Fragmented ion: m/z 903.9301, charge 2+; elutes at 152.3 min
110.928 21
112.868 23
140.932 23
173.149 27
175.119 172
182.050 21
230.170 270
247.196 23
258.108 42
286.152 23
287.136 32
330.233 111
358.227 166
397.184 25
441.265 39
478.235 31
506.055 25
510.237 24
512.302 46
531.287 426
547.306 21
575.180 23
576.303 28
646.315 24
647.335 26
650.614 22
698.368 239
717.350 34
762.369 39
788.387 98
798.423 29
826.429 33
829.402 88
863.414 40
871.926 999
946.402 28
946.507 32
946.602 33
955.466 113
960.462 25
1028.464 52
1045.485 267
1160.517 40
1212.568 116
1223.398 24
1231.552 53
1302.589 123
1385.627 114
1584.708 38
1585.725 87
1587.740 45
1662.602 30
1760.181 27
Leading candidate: [+229.1629]-QM[+15.9949]AADQEAADVQER - very high, 99%
PTMs: a TMT 6/10/11-plex tag on the N-terminus and oxidation on M2 | Calculated mass: 1805.8417 Da | Mass error: +2.2 ppm | Explained intensity: 82% | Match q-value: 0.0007 | Taxon: Chlamydomonas reinhardtii | Precursor neutral mass: 1805.846 Da | Order not shown by the fragments: Q6-E7, V11-E13
Ion assignments:
m/z 175.119: y_1
m/z 230.170: whole tag
m/z 258.108: int(AAD)
m/z 286.152: y_2-H2O
m/z 287.136: y_2-NH3
m/z 330.233: a_1
m/z 358.227: b_1
m/z 441.265: b_2-CH4SO
m/z 512.302: b_3-CH4SO
m/z 531.287: y_4
m/z 576.303: b_3
m/z 646.315: y_5
m/z 647.335: b_4
m/z 698.368: b_5-CH4SO
m/z 717.350: y_6
m/z 762.369: b_5
m/z 788.387: y_7
m/z 826.429: b_6-CH4SO
m/z 871.926: prec-CH4SO++
m/z 955.466: b_7-CH4SO
m/z 1028.464: y_9-NH3
m/z 1045.485: y_9
m/z 1160.517: y_10
m/z 1212.568: b_10-CH4SO
m/z 1231.552: y_11
m/z 1302.589: y_12
m/z 1385.627: y_13-CH4SO

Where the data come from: Sample from Chlamydomonas reinhardtii. Experimental condition: method: TMT 6-plex, Q Exactive Plus. Digestion protease: trypsin. The technique used to fragment the peptides was HCD.